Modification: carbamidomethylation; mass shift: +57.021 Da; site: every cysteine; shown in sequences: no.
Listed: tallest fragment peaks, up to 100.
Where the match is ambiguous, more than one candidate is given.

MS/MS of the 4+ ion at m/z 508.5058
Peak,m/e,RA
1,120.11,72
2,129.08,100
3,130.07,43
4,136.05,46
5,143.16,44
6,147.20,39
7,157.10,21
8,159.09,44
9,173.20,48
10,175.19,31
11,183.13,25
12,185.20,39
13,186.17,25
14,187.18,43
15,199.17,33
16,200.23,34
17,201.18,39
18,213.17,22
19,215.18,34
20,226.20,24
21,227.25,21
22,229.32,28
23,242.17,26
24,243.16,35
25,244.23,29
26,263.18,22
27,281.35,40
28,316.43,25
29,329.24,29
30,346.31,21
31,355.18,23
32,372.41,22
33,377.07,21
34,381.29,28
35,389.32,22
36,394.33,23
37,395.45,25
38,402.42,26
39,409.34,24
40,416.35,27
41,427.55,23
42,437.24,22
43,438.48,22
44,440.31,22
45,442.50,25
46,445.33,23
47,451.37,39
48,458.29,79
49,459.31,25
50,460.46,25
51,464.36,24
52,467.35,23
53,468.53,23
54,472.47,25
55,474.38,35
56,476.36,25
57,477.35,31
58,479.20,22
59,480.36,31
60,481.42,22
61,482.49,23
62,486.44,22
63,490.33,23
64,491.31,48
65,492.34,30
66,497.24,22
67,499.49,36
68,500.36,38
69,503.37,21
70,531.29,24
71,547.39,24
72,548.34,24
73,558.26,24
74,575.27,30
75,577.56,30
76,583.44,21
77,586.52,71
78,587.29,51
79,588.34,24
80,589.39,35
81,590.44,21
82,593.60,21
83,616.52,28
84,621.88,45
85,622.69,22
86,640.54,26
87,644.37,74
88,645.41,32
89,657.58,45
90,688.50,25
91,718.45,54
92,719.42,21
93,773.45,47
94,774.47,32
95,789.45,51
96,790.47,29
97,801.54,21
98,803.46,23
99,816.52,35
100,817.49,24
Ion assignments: y1 at 175.19; y4 at 458.29; y5 at 644.37; y6 at 773.45; y10²⁺ at 586.52; y11²⁺ at 621.88; y12²⁺ at 657.58; b2 at 173.20; b3 at 329.24; b4 at 476.36; b5 at 589.39; b6 at 718.45; b7 at 789.45; b7²⁺ at 395.45; y4-H2O at 440.31; imm. F at 120.11; imm. W at 159.09; y5+i at 645.41; b6+i at 719.42; b7+i at 790.47
Likeliest peptide: GDRFLEAAGVNKEWPEGR
Confidence: 0.99
Precursor error: -1.4 ppm
Bonds covered: 11 of 17
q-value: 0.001
Neutral mass: 2029.994 Da
Residues whose order the peaks leave open: G1-D2, G9-K12, P15-G17

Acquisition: Species of origin: Exaiptasia diaphana. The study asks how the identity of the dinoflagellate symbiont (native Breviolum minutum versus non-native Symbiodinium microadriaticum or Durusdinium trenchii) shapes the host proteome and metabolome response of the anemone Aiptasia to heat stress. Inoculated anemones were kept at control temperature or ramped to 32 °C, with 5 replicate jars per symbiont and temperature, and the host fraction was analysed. Sample conditions: material: host tissue fraction (symbionts removed). Proteins were subjected to digestion with trypsin. Measured on Orbitrap Fusion Lumos (HCD). MS2 resolution: low (0.5 m/z tolerance).